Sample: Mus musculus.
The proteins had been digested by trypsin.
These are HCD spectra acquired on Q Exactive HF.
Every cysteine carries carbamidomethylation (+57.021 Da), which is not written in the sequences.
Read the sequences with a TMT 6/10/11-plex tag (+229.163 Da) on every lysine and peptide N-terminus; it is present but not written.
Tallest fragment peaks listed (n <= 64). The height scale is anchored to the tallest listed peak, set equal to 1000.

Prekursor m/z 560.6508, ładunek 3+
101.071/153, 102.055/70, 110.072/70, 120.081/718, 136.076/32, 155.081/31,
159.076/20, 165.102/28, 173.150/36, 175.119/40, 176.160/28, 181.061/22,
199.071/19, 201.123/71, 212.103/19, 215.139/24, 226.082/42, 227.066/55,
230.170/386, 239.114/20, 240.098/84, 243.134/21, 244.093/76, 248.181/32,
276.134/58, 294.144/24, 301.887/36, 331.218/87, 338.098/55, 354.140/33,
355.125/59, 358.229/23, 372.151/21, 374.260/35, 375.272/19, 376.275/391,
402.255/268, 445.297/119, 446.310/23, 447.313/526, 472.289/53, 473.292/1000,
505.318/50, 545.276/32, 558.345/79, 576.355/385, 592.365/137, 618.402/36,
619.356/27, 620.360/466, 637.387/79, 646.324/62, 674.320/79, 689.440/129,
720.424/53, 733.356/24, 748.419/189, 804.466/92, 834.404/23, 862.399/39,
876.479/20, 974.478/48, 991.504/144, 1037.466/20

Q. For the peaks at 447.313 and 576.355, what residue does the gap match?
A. The difference is 129.042, which corresponds to glutamate (E), residue mass 129.043.

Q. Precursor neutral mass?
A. The calculation (m/z − 1.00728) × 3 returns 1678.931 Da.

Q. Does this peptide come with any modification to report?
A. No, there is none to report.

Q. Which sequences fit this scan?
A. TAAFQQDLEAK [0.99]

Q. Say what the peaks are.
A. 473.292 -> b3; 120.081 -> F immonium; 447.313 -> y2; 620.360 -> b4; 376.275 -> y1; 230.170 -> intact tag; 576.355 -> y3; 402.255 -> b2; 748.419 -> b5; 101.071 -> Q immonium; 991.504 -> b7; 592.365 -> a4; 689.440 -> y4; 445.297 -> a3; 804.466 -> y5; 331.218 -> b1; 558.345 -> y3-H2O; 244.093 -> int(QD); 102.055 -> E immonium; 276.134 -> int(FQ); 720.424 -> a5; 974.478 -> b7-NH3; 374.260 -> a2; 215.139 -> int(LE-CO); 243.134 -> int(LE); 372.151 -> int(QQD); 876.479 -> b6

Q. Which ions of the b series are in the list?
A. b1, b2, b3, b4, b5, b6 and b7.

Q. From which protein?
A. Coiled-coil domain-containing protein 127 (Ccdc127, Q3TC33), residues 63 to 73.

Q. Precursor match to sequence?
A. The m/z calculates to 560.6505, so the error is +0.6 ppm.